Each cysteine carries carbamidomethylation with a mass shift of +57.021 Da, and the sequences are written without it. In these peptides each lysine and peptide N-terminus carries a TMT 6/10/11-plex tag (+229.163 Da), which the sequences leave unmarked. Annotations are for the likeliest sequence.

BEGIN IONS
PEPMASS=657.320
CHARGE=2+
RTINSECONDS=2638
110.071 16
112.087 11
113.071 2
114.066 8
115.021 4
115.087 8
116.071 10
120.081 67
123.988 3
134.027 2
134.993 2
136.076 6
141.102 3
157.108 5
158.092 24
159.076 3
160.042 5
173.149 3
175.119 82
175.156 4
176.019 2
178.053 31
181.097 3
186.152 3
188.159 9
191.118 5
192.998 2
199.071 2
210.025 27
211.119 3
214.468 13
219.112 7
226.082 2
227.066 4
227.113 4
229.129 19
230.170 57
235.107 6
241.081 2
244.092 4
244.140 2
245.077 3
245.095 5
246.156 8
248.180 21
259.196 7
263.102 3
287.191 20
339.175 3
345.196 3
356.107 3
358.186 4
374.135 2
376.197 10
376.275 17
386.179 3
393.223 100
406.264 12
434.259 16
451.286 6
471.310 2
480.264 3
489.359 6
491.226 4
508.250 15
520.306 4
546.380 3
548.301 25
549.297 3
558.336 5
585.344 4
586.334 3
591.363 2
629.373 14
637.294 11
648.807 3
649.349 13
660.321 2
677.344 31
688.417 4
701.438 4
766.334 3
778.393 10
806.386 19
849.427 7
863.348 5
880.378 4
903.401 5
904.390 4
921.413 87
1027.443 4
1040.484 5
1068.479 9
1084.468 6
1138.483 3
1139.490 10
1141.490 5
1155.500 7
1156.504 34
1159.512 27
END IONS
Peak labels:
  112.09 imm. R-NH3
  120.08 imm. F
  157.11 y1-H2O
  158.09 y1-NH3
  175.12 y1
  191.12 internal FA-CO
  219.11 internal FA
  226.08 internal NE-H2O
  227.07 internal ED-H2O
  229.13 y2-NH3
  230.17 whole tag
  235.11 internal DF-CO
  244.09 internal NE
  245.08 internal ED
  246.16 y2
  259.20 a1
  263.10 internal DF
  287.19 b1
  376.20 y3-NH3
  393.22 y3
  406.26 a2
  434.26 b2
  491.23 y4-NH3
  508.25 y4
  520.31 a3
  548.30 b3
  637.29 y5
  648.81 p-NH3^2
  649.35 a4
  660.32 b4-NH3
  677.34 b4
  766.33 y6
  778.39 a5
  806.39 b5
  863.35 y7-NH3
  880.38 y7
  903.40 b6-H2O
  904.39 b6-NH3
  921.41 b6
  1027.44 y8
  1040.48 a7
  1068.48 b7
Best candidate: GFNEEDFAR
Estimated confidence: very strong
Other possibilities: none found
Explained intensity: 65% | Bond coverage: 8 of 8 | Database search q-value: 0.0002 | Measured neutral mass: 1312.625 Da | Order taken from the database: none

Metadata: Cleaved with trypsin.